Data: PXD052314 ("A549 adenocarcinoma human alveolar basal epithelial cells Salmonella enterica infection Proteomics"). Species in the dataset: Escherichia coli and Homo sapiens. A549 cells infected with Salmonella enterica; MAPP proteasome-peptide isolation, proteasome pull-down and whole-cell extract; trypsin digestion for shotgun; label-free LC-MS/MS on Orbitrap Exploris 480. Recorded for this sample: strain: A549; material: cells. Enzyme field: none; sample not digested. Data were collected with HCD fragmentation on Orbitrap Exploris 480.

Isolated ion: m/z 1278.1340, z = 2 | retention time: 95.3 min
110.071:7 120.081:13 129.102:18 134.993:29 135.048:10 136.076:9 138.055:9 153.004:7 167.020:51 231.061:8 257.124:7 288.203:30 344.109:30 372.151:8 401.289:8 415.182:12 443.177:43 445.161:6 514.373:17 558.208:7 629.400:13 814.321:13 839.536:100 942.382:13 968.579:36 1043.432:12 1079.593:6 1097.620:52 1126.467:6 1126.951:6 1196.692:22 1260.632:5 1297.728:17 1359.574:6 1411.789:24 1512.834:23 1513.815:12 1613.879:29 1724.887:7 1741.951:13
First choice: (ac)-ADDVDQQQTTNTVEEPLDLIRL (90%)
Calculated mass: 2554.2399 Da
Share of listed intensity explained: 75%
Bonds covered: 16 of 21
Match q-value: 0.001
Protein: U6 snRNA-associated Sm-like protein LSm3 (LSM3, P62310)
Position in protein: 2-23
Organism: Homo sapiens
Measured neutral mass: 2554.253 Da
Stretches of unproven order: A1-D3, P16-L17, R21-L22
Assignments:
  231.061 internal DD
  257.124 internal QQ
  288.203 y(2)
  344.109 b(3)
  372.151 internal DQQ
  401.289 y(3)
  415.182 a(4)
  443.177 b(4)
  445.161 internal DDVD
  514.373 y(4)
  558.208 b(5)
  629.400 y(5)
  814.321 b(7)
  839.536 y(7)
  942.382 b(8)
  968.579 y(8)
  1043.432 b(9)
  1097.620 y(9)
  1126.467 b(10)-H2O
  1196.692 y(10)
  1297.728 y(11)
  1359.574 b(12)
  1411.789 y(12)
  1512.834 y(13)
  1613.879 y(14)
  1724.887 y(15)-NH3
  1741.951 y(15)